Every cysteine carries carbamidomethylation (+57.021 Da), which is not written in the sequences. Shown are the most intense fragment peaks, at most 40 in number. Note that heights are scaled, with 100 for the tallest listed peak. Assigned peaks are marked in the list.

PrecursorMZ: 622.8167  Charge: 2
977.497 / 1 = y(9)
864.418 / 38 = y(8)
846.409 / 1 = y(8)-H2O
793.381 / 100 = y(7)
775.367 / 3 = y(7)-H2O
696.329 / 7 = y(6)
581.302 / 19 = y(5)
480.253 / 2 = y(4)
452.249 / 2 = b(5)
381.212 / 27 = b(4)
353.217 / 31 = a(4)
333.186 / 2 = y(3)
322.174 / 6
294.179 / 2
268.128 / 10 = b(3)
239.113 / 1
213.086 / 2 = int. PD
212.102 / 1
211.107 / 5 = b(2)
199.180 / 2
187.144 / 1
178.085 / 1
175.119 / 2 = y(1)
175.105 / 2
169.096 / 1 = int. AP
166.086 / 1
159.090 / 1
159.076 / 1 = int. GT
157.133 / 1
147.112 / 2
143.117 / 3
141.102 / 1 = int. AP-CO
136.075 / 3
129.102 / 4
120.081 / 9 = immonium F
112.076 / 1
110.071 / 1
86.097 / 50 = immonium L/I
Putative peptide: IN(-nh3)GIAPDTFGTR (confidence 0.75)
Precursor neutral mass: 1243.619 Da

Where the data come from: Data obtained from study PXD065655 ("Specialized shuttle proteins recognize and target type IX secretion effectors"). The sample originates from Flavobacterium johnsoniae. Protease for the digest: trypsin. Mass spectrometer: Q Exactive Plus. Processing: isotope clusters collapsed and converted to charge 1; other peaks left as measured.